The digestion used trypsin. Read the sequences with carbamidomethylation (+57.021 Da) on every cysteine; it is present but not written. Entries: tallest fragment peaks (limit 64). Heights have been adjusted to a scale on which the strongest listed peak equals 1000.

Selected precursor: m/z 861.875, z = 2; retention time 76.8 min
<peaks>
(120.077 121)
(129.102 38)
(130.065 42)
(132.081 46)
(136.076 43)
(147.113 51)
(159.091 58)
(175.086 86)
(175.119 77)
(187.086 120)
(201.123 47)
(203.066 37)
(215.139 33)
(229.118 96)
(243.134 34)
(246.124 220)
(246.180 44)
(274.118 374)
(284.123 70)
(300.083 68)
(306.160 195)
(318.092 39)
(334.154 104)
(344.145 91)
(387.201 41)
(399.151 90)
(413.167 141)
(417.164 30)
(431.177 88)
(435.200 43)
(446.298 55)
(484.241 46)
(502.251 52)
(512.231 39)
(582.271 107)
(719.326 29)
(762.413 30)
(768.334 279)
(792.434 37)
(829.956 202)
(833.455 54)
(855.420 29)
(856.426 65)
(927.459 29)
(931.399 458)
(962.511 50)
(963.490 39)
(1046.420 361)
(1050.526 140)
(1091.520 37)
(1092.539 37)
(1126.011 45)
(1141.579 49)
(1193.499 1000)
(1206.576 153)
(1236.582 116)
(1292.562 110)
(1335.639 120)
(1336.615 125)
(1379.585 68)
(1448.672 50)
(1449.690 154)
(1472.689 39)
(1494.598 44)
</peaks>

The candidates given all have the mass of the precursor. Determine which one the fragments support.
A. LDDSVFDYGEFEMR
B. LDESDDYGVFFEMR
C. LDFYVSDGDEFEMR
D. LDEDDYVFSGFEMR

A, peptide LDDSVFDYGEFEMR. How many b and y ions match? 13 for A, 6 for B, 6 for C and 6 for D.

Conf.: 90%
Identified fragments:
- 175.119: y1
- 306.160: y2
- 435.200: y3
- 582.271: y4
- 768.334: y6
- 931.399: y7
- 1046.420: y8
- 1193.499: y9
- 1292.562: y10
- 1379.585: y11
- 229.118: b2
- 344.145: b3
- 431.177: b4
- 413.167: b4-H2O
- 512.231: b5-H2O
- 201.123: a2
- 203.066: internal-DS
- 300.083: internal-DDS-H2O
- 318.092: internal-DDS
- 417.164: internal-DDSV
- 136.076: Y immonium